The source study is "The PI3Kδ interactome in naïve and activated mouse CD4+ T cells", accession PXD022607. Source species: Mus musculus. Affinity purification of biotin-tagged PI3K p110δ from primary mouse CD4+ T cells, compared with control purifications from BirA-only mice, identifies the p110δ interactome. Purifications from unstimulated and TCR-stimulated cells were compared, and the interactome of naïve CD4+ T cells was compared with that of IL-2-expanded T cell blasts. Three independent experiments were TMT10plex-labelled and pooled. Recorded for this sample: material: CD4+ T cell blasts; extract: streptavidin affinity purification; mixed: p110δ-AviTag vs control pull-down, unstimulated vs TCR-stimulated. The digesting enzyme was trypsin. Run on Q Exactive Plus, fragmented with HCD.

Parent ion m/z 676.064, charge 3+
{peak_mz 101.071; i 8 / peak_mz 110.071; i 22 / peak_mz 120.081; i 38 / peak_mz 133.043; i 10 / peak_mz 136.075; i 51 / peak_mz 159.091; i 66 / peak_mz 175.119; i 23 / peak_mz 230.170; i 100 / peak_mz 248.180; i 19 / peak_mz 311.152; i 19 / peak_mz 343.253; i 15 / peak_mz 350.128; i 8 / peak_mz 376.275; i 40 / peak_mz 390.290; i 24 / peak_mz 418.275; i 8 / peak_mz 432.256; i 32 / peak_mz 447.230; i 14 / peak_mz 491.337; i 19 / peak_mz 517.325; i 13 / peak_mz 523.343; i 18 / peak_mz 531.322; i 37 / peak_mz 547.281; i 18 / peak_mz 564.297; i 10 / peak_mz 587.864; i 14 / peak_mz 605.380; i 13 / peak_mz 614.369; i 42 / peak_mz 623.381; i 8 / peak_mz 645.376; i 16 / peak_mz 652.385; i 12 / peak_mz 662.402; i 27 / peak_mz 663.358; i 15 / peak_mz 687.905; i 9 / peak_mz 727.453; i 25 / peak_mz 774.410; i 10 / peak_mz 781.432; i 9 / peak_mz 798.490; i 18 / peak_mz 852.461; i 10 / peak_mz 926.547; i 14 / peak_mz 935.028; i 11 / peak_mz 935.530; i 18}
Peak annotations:
* 376.275 = y1
* 523.343 = y2
* 652.385 = y3
* 781.432 = y4
* 852.461 = y5
* 418.275 = b3(2+)
* 531.322 = b5(2+)
* 587.864 = b6(2+)
* 623.381 = b7(2+)
* 687.905 = b8(2+)
* 120.081 = immonium F
* 230.170 = tag ion
Peptide: [TMT6plex]-FK[TMT6plex]TPELAEEFK[TMT6plex]
Posterior probability: 0.99
Not ruled out: none
Mods: a TMT 6/10/11-plex tag on the N-terminus, a TMT 6/10/11-plex tag on K2 and a TMT 6/10/11-plex tag on K11
Formula: C87[13C]12H155N16[15N]3O25
Explained intensity: 34%
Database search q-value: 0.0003
Neutral mass: 2025.170 Da
Order not shown by the fragments: F1-T3, P4-E5